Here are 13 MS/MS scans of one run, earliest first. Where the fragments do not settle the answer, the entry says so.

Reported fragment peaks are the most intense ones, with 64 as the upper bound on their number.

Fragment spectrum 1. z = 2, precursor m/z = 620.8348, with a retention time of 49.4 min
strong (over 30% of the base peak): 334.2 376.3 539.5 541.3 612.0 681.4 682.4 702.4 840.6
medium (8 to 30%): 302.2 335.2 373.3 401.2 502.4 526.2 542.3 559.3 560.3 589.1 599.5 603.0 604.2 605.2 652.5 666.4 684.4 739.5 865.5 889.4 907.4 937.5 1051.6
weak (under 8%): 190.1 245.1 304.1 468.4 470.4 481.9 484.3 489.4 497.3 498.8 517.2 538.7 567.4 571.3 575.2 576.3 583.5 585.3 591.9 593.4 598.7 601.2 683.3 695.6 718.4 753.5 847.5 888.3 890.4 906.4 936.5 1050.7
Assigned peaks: 245.1 (b2+) | 302.2 (b3+) | 373.3 (a4+) | 376.3 (y1+) | 401.2 (b4+) | 470.4 (y6++) | 484.3 (b5-H2O+) | 498.8 (y7++) | 502.4 (b5+) | 539.5 (y2+) | 571.3 (b6-H2O+) | 612.0 (prec-H2O++) | 652.5 (y3+) | 684.4 (b7-H2O+) | 702.4 (b7+) | 739.5 (y4+) | 840.6 (y5+) | 847.5 (b8-H2O+) | 865.5 (b8+)
Candidate: DEGVTSLYK[TMT6plex] (prob. 0.99)
Modified residues: a TMT 6/10/11-plex tag on K9; Precursor error: +0.1 ppm; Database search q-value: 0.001; Stretches of unproven order: D1-E2

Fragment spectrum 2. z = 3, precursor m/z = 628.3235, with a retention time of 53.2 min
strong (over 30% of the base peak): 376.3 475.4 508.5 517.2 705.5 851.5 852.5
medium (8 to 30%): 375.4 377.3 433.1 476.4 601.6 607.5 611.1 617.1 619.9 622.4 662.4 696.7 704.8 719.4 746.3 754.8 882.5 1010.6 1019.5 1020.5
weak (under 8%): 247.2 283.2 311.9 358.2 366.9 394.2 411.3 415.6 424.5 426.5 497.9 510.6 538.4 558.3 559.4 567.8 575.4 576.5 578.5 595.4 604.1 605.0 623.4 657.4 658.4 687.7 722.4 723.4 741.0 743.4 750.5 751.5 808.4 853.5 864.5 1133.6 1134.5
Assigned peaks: 311.9 (y3++) | 376.3 (y1+) | 377.3 (y1+ iso1) | 433.1 (y5++) | 475.4 (y2+) | 476.4 (y2+ iso1) | 517.2 (y7++) | 575.4 (b3+) | 622.4 (y3+) | 623.4 (y3+ iso1) | 704.8 (b10++) | 722.4 (b4+) | 750.5 (y4+) | 751.5 (y4+ iso1) | 754.8 (b11++) | 851.5 (b5+) | 864.5 (y5+) | 1019.5 (b7+) | 1133.6 (b8+)
Candidate: [TMT6plex]-NAC[Carbamidomethyl]FEPANQM[Oxidation]VK[TMT6plex] (prob. 0.99)
Modified residues: a TMT 6/10/11-plex tag on the N-terminus, carbamidomethylation on C3, oxidation on M10 and a TMT 6/10/11-plex tag on K12; Precursor error: +0.2 ppm; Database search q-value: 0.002; Stretches of unproven order: N1-C3, P6-A7

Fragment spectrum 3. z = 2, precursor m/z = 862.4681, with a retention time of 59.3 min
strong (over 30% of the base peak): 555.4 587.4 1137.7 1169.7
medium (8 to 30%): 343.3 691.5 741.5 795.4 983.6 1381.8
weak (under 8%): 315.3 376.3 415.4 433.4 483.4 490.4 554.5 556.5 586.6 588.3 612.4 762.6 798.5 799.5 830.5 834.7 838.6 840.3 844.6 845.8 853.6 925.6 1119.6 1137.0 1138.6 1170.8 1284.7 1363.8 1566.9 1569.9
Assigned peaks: 315.3 (a1+) | 343.3 (b1+) | 376.3 (y1+) | 415.4 (y2-H2O+) | 433.4 (y2+) | 490.4 (y3+) | 555.4 (b3+) | 556.5 (b3+ iso1) | 587.4 (y4+) | 588.3 (y4+ iso1) | 612.4 (b4+) | 691.5 (y12++) | 741.5 (b5+) | 799.5 (y6+) | 853.6 (prec-H2O++) | 925.6 (b7+) | 983.6 (y8+) | 1119.6 (b9-H2O+) | 1137.7 (b9+) | 1138.6 (b9+ iso1) | 1169.7 (y10+) | 1170.8 (y10+ iso1) | 1363.8 (y12-H2O+) | 1381.8 (y12+)
Candidate: [TMT6plex]-LPN[Deamidated]GEPSPDPGGK[TMT6plex] (prob. 0.98)
Modified residues: a TMT 6/10/11-plex tag on the N-terminus, deamidation on N3 and a TMT 6/10/11-plex tag on K13; Precursor error: +1.3 ppm; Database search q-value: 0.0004; Stretches of unproven order: P2-N3, P6-S7, P8-D9

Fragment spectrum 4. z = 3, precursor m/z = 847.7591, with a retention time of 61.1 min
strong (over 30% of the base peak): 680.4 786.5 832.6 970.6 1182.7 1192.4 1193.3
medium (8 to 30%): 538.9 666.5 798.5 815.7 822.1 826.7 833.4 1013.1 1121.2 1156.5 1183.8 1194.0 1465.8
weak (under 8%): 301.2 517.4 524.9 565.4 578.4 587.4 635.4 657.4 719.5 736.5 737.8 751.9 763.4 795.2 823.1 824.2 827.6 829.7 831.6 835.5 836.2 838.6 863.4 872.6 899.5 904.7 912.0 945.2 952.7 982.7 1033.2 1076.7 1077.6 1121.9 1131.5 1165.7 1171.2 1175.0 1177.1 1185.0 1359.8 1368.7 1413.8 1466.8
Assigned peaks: 301.2 (b1+) | 517.4 (b3+) | 538.9 (b6++) | 578.4 (y6+) | 635.4 (y7+) | 680.4 (b8++) | 719.5 (b5+) | 786.5 (b10++) | 798.5 (y8+) | 822.1 (b11++) | 872.6 (b12++) | 899.5 (y9+) | 912.0 (y15++) | 945.2 (b13-H2O++) | 970.6 (y10+) | 982.7 (b14++) | 1013.1 (y17++) | 1033.2 (b15++) | 1076.7 (b6+) | 1077.6 (y18++) | 1121.2 (y19++) | 1182.7 (y12+) | 1183.8 (y12+ iso1) | 1359.8 (b8+) | 1368.7 (y13+) | 1465.8 (y14+) | 1466.8 (y14+ iso1)
Candidate: [TMT6plex]-ASESS[Formyl]K[TMT6plex]PWPDATYGTGSASR (prob. 0.45); or [TMT6plex]-ASES[Formyl]SK[TMT6plex]PWPDATYGTGSASR (prob. 0.45)

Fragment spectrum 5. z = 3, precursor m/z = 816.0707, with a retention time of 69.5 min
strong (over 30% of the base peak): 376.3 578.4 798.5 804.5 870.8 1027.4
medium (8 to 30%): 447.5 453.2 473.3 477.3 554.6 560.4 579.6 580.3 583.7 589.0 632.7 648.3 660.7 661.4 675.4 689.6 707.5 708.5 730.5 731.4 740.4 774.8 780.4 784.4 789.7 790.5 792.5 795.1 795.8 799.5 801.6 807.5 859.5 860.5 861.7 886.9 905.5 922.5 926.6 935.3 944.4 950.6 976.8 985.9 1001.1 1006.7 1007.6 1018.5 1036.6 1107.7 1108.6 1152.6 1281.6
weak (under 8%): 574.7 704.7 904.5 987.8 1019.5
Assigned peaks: 376.3 (y1+) | 477.3 (y2+) | 560.4 (y3-H2O+ or b3+) | 578.4 (y3+) | 579.6 (y3+ iso1) | 707.5 (y4+) | 708.5 (y4+ iso1) | 730.5 (b5+) | 859.5 (b6+) | 860.5 (b6+ iso1) | 870.8 (b15++) | 904.5 (y6-H2O+) | 922.5 (y6+) | 944.4 (y16++) | 1001.1 (y17++) | 1108.6 (y8+) | 1281.6 (b10+)
Candidate: [TMT6plex]-SENGLEFTSSGS[Formyl]ANTETTK[TMT6plex] (prob. 0.60); or [TMT6plex]-SENGLEFTS[Formyl]SGSANTETTK[TMT6plex] (prob. 0.10); or [TMT6plex]-SENGLEFTSS[Formyl]GSANTETTK[TMT6plex] (prob. 0.10)

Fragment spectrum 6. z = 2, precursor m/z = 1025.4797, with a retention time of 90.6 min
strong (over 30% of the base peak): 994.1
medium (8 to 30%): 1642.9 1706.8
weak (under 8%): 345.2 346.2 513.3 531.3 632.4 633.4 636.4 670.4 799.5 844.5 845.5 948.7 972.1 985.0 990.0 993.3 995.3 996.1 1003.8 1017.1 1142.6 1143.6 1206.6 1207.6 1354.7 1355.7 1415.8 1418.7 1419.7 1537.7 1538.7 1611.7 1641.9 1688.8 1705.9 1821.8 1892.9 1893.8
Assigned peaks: 345.2 (b1+) | 531.3 (b3+) | 632.4 (b4+) | 633.4 (b4+ iso1) | 670.4 (y3+) | 799.5 (y4+) | 844.5 (b6+) | 845.5 (b6+ iso1) | 1206.6 (y7+) | 1705.9 (y12+)
Candidate: [TMT6plex]-N[Deamidated]SVTPDMM[Oxidation]EEMYK[TMT6plex] (prob. 0.30); or [TMT6plex]-N[Deamidated]SVTPDM[Oxidation]MEEMYK[TMT6plex] (prob. 0.20)

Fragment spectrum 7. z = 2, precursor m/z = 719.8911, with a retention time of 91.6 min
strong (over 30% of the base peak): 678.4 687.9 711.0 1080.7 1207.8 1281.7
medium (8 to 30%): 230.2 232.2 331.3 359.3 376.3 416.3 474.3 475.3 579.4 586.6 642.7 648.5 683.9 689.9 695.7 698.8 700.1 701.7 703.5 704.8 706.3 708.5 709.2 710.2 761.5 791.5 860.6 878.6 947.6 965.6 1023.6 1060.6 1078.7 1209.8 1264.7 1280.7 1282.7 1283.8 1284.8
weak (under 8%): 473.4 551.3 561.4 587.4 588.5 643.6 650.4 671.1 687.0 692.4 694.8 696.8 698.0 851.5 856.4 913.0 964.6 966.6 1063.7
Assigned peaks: 232.2 (y2+) | 331.3 (a1+) | 359.3 (b1+) | 416.3 (b2+) | 474.3 (y4+) | 551.3 (a3+) | 579.4 (b3+) | 648.5 (y6+) | 650.4 (a4+) | 678.4 (b4+) | 711.0 (prec-H2O++) | 761.5 (y7+) | 791.5 (b5+) | 860.6 (y8+) | 878.6 (b6+) | 947.6 (b7-H2O+) | 965.6 (b7+) | 966.6 (b7+ iso1) | 1023.6 (y9+) | 1060.6 (b8-H2O+) | 1063.7 (y10-NH3+) | 1078.7 (b8+) | 1080.7 (y10+) | 1207.8 (b9+) | 1264.7 (b10+)
Candidate: [TMT6plex]-Q[Deamidated]GYVLSSIEGR (prob. 0.99)
Modified residues: a TMT 6/10/11-plex tag on the N-terminus and deamidation on Q1; Precursor error: +0.7 ppm; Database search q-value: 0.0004; Stretches of unproven order: none

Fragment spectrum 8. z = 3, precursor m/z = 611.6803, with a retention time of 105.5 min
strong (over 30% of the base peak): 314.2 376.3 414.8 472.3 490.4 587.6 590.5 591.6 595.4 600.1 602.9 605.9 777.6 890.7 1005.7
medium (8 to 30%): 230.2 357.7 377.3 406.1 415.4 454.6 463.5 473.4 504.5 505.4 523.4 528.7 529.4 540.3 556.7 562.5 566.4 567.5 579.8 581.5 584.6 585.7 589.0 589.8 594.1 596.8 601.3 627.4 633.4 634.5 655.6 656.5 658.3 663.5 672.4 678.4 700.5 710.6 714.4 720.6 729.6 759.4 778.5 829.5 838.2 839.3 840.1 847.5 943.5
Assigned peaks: 314.2 (y3++) | 376.3 (y1+) | 377.3 (y1+ iso1) | 414.8 (y5++) | 472.3 (y6++) | 490.4 (y2+) | 605.9 (prec-H2O+++) | 627.4 (y3+) | 663.5 (b10-H2O++) | 672.4 (b10++) | 678.4 (b4+) | 714.4 (y4+) | 720.6 (b11-H2O++) | 729.6 (b11++) | 777.6 (b5+) | 778.5 (b5+ iso1) | 890.7 (b6+) | 943.5 (y6+) | 1005.7 (b7+)
Candidate: [TMT6plex]-TLFSVIN[Deamidated]NSHNK[TMT6plex] (prob. 0.70); or [TMT6plex]-TLFSVINN[Deamidated]SHNK[TMT6plex] (prob. 0.25)

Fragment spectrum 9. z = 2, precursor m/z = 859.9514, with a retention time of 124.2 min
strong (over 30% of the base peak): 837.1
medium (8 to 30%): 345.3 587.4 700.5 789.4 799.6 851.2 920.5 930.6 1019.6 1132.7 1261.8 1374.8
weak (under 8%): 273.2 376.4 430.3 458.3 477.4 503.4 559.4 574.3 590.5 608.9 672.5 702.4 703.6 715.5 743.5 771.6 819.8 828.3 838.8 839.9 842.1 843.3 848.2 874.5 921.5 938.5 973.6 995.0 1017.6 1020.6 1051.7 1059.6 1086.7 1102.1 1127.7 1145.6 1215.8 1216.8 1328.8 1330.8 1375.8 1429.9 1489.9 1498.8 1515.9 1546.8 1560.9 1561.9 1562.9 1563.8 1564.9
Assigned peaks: 345.3 (b1+) | 430.3 (a2+) | 458.3 (b2+) | 503.4 (y4+) | 559.4 (a3+) | 587.4 (b3+) | 672.5 (a4+) | 700.5 (b4+) | 702.4 (y6+) | 771.6 (a5+) | 789.4 (y7+) | 799.6 (b5+) | 851.2 (prec-H2O++) | 920.5 (y8+) | 921.5 (y8+ iso1) | 930.6 (b6+) | 1017.6 (b7+) | 1019.6 (y9+) | 1020.6 (y9+ iso1) | 1127.7 (b8-H2O+) | 1132.7 (y10+) | 1145.6 (b8+) | 1216.8 (b9+) | 1261.8 (y11+) | 1330.8 (b10+) | 1374.8 (y12+) | 1375.8 (y12+ iso1) | 1429.9 (b11+)
Candidate: [TMT6plex]-DIELVMSQANVS[Formyl]R (prob. 0.85)
Modified residues: a TMT 6/10/11-plex tag on the N-terminus and formylation on S12; Precursor error: +0.6 ppm; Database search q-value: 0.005; Stretches of unproven order: S12-R13

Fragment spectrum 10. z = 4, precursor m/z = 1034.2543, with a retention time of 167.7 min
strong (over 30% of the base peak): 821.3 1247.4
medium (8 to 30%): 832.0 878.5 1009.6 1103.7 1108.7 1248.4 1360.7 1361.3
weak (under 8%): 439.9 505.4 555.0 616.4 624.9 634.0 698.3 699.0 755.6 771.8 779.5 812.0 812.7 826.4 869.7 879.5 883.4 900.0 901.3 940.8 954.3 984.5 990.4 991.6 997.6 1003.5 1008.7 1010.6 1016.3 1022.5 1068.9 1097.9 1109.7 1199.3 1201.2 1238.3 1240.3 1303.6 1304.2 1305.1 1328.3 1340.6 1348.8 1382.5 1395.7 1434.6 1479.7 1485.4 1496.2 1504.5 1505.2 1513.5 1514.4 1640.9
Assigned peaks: 779.5 (b5+) | 821.3 (b13++) | 832.0 (y23+++) | 878.5 (b6+) | 1008.7 (y9-NH3+) | 1009.6 (b7+) | 1010.6 (b7+ iso1) | 1097.9 (y20++) | 1108.7 (b8+) | 1109.7 (b8+ iso1) | 1238.3 (y23-H2O++) | 1247.4 (y23++) | 1360.7 (y25++) | 1395.7 (b11-H2O+) | 1434.6 (y26++) | 1513.5 (y28++) | 1640.9 (b13+)
Candidate: [TMT6plex]-NANSYVMVGTFNLPSDGSAVDVHINM[Oxidation]EQAPIQSEPR with an M+1 precursor (prob. 0.65); or [TMT6plex]-NANSYVMVGTFNLPSDGSAVDVHIN[Deamidated]M[Oxidation]EQAPIQSEPR (prob. 0.10)

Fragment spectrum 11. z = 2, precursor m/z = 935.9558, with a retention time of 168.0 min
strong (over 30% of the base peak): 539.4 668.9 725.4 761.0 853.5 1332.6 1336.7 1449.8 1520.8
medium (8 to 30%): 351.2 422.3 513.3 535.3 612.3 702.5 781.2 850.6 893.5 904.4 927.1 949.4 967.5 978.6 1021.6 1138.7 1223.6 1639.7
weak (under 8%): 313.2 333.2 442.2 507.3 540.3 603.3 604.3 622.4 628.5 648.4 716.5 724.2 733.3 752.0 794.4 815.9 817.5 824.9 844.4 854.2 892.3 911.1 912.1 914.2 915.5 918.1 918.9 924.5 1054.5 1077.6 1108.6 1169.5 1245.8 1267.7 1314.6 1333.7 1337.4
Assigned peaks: 333.2 (y3-H2O+) | 351.2 (y3+) | 422.3 (y4+) | 507.3 (b2+) | 535.3 (y5+) | 604.3 (b3-H2O+) | 622.4 (b3+) | 648.4 (y6+) | 794.4 (b5+) | 850.6 (y8+) | 893.5 (b6+) | 927.1 (prec-H2O++) | 978.6 (y9+) | 1021.6 (b7+) | 1077.6 (y10+) | 1108.6 (b8+) | 1223.6 (b9+) | 1336.7 (b10+) | 1449.8 (b11+) | 1520.8 (b12+)
Candidate: [TMT6plex]-NYDGDVQSDILAQGF (prob. 0.99)
Modified residues: a TMT 6/10/11-plex tag on the N-terminus; Precursor error: +1.2 ppm; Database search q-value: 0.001; Stretches of unproven order: N1-Y2, G4-D5, Q13-F15

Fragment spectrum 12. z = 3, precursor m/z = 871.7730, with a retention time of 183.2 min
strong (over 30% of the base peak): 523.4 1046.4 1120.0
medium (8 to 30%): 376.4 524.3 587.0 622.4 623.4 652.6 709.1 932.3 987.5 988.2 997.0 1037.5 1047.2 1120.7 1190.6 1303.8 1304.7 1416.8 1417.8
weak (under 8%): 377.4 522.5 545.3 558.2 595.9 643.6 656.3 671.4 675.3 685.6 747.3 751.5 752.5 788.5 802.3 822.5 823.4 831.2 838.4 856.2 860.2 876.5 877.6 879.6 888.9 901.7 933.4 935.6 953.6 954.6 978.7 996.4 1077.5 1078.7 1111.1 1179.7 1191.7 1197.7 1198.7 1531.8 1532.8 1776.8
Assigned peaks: 376.4 (y1+) | 377.4 (y1+ iso1) | 523.4 (y2+) | 524.3 (y2+ iso1) | 545.3 (b3+) | 587.0 (b10-H2O++) | 595.9 (b10++) | 622.4 (y3+) | 623.4 (y3+ iso1) | 652.6 (b11++) | 709.1 (b12++) | 747.3 (b5+) | 751.5 (y4+) | 752.5 (y4+ iso1) | 838.4 (y5+) | 876.5 (b6+) | 877.6 (b6+ iso1) | 879.6 (b15-H2O++) | 932.3 (b16++) | 935.6 (y6-H2O+) | 953.6 (y6+) | 954.6 (y6+ iso1) | 987.5 (b17-H2O++) | 1037.5 (b18-H2O++ or b18-NH3++) | 1046.4 (b18++) | 1077.5 (b9+) | 1078.7 (b9+ iso1) | 1120.0 (b19++) | 1179.7 (y8-H2O+) | 1190.6 (b10+) | 1191.7 (b10+ iso1) | 1197.7 (y8+) | 1198.7 (y8+ iso1) | 1303.8 (b11+) | 1304.7 (b11+ iso1) | 1416.8 (b12+) | 1531.8 (b13+) | 1532.8 (b13+ iso1)
Candidate: [TMT6plex]-PSMDSEGGSLLLDEDSEVFK[TMT6plex] (prob. 0.99)
Modified residues: a TMT 6/10/11-plex tag on the N-terminus and a TMT 6/10/11-plex tag on K20; Precursor error: +1.5 ppm; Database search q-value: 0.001; Stretches of unproven order: P1-M3, D4-S5, G7-S9

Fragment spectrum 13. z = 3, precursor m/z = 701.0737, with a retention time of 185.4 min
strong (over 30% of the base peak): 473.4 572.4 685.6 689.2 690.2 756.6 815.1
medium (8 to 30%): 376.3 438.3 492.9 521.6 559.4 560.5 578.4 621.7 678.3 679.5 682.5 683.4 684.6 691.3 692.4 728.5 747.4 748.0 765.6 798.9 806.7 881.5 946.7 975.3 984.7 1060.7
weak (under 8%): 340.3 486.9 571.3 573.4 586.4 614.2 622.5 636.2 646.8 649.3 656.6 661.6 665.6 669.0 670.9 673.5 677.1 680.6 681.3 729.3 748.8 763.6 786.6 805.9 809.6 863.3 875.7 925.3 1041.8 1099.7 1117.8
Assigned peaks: 376.3 (y1+) | 438.3 (b7++) | 473.4 (y2+) | 492.9 (y7++) | 521.6 (y8++) | 559.4 (b10++) | 572.4 (y3+) | 573.4 (y3+ iso1) | 578.4 (y9++) | 586.4 (b4-H2O+) | 673.5 (b5-H2O+) | 685.6 (y4+) | 756.6 (b14-H2O++) | 765.6 (b14++) | 815.1 (b15++) | 875.7 (b7+) | 946.7 (b8+) | 984.7 (y7+) | 1041.8 (y8+) | 1060.7 (b9+) | 1099.7 (b10-H2O+) | 1117.8 (b10+)
Candidate: [TMT6plex]-VAFGSLAANGPTTLVD[Dehydrated]K[TMT6plex] (prob. 0.90)
Modified residues: a TMT 6/10/11-plex tag on the N-terminus, dehydration on D16 and a TMT 6/10/11-plex tag on K17; Precursor error: +0.4 ppm; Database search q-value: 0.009; Stretches of unproven order: V1-A7, P11-T13

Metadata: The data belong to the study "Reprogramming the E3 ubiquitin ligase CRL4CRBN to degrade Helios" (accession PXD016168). The sample originates from Homo sapiens. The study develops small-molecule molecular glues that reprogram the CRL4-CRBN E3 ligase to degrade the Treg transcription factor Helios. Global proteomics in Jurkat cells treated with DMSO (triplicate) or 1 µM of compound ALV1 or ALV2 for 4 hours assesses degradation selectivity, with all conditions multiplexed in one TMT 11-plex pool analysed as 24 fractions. Recorded for this sample: run type: fraction series; strain: Jurkat; material: cells; health: T-cell acute lymphoblastic leukemia cell line; time: 4 hours; tmt channels: vehicle (DMSO) x3, ALV1 1 µM, ALV2 1 µM; fraction: 12. Digestion enzyme: trypsin. The fragmentation method was CID, and the measurements were made on Orbitrap Fusion Lumos. Expect fragment mass errors of up to 0.5 m/z.